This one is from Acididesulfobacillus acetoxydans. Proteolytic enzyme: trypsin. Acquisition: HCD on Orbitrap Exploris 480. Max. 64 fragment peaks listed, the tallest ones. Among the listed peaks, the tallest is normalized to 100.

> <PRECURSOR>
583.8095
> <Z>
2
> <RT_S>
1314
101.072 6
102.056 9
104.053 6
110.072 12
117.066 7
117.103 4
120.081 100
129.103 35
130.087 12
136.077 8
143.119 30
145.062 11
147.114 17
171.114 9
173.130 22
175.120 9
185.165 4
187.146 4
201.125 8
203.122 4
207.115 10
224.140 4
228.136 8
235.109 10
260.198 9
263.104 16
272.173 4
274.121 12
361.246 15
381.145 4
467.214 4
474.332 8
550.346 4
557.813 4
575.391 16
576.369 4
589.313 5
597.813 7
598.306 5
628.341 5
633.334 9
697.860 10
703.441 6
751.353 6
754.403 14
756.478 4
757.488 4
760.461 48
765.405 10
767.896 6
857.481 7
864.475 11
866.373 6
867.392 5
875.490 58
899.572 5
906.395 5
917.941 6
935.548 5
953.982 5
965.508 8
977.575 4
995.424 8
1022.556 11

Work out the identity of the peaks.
{"y1": 147.114, "y2": 260.198, "y3": 361.246, "y4": 474.332, "y6": 703.441, "y7": 760.461, "y8": 875.490, "y9": 1022.556, "b2": 145.062, "y1-H2O": 129.103, "y1-NH3": 130.087, "y8-H2O": 857.481, "b3-H2O": 274.121, "a2": 117.066, "int(SF-CO)": 207.115, "int(SF)": 235.109, "int(FD)": 263.104, "Imm-Q": 101.072, "Imm-F": 120.081}

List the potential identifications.
GSFDGQTLTLK 0.99

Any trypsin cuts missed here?
None present.

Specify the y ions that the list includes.
y1, y2, y3, y4, y6, y7, y8 and y9.

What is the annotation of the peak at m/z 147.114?
m/z: 147.114 | Ion: y1 | Description: the last residue (K), charge 1+

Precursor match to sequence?
Taking 583.8062 as the calculated m/z, the error equals +5.6 ppm.